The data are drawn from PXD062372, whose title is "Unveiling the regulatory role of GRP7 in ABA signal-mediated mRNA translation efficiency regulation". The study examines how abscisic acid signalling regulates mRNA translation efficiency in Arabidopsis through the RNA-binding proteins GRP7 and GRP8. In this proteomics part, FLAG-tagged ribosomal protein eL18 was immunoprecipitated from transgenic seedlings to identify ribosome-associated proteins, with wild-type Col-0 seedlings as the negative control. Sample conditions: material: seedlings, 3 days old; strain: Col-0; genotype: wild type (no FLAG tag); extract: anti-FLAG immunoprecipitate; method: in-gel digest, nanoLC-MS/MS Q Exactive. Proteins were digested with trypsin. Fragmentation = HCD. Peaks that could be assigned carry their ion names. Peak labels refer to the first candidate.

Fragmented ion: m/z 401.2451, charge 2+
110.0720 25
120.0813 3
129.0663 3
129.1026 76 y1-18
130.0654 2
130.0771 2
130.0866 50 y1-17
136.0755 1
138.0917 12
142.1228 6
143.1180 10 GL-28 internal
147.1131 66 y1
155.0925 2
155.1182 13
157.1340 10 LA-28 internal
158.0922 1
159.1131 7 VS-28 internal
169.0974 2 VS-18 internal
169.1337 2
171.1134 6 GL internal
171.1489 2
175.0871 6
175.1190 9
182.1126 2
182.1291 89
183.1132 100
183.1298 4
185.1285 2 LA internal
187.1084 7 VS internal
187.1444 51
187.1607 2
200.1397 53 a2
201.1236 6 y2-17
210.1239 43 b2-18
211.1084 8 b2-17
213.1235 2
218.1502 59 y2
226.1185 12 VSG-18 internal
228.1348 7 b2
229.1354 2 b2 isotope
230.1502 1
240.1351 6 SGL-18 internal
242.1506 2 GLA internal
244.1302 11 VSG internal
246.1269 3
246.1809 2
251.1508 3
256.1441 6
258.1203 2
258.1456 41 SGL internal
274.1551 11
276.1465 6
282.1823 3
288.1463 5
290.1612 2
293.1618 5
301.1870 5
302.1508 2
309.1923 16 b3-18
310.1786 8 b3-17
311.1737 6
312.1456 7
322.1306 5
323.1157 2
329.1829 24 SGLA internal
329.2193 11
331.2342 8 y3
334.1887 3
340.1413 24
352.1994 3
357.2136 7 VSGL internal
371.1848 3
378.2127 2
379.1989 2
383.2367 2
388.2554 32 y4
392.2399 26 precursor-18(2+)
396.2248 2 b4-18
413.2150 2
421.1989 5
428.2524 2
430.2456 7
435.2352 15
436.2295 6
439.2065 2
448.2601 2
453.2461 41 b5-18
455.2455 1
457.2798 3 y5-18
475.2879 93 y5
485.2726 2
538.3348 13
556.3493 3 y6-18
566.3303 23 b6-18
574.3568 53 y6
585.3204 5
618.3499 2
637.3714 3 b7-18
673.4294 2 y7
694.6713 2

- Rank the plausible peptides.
  QVVSGLAK (99%)

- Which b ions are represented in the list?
  b2.

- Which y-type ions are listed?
  y1, y2, y3, y4, y5, y6 and y7.

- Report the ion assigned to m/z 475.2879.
  m/z 475.2879 is assigned as y5, that is, the last 5 residues (SGLAK), charge 1+.